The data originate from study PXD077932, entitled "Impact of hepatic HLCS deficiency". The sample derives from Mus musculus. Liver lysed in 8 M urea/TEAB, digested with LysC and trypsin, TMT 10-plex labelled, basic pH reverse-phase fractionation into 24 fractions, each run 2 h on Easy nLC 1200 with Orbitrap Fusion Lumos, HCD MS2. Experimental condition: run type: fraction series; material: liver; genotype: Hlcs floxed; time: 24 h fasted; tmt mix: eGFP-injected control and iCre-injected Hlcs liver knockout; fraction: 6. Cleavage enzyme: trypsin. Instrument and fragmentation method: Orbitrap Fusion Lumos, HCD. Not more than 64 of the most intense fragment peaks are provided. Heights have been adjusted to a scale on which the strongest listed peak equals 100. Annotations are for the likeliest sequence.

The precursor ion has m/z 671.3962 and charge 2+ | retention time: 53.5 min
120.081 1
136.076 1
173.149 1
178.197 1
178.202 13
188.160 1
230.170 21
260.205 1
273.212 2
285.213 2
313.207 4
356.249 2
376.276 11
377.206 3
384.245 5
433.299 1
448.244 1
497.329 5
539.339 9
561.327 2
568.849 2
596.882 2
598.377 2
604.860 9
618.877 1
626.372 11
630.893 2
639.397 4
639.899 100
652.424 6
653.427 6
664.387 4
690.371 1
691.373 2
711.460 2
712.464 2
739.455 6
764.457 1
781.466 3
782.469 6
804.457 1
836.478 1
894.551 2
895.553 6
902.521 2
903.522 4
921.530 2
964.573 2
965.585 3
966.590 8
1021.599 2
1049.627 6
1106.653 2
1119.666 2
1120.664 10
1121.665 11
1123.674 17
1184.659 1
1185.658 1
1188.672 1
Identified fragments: {"y1": 376.28, "y2": 539.34, "y3": 652.42, "y4": 781.47, "y5": 894.55, "y6": 965.59, "b1": 377.21, "b2": 448.24, "b3": 561.33, "b4": 690.37, "b2-CH4SO": 384.25, "b3-CH4SO": 497.33, "b4-CH4SO": 626.37, "b5-CH4SO": 739.46, "b6-CH4SO": 902.52, "precursor-CH4SO 2+": 639.40, "Y immonium": 136.08, "intact tag": 230.17}
Peptide: (+229.16)-M(+15.99)ALEIYK(+229.16) - strong
Precursor mass error: -0.1 ppm
Share of listed intensity explained: 28%
Bonds covered: 6 of 6
Precursor neutral mass: 1340.778 Da
Order not fixed by the main ion series: none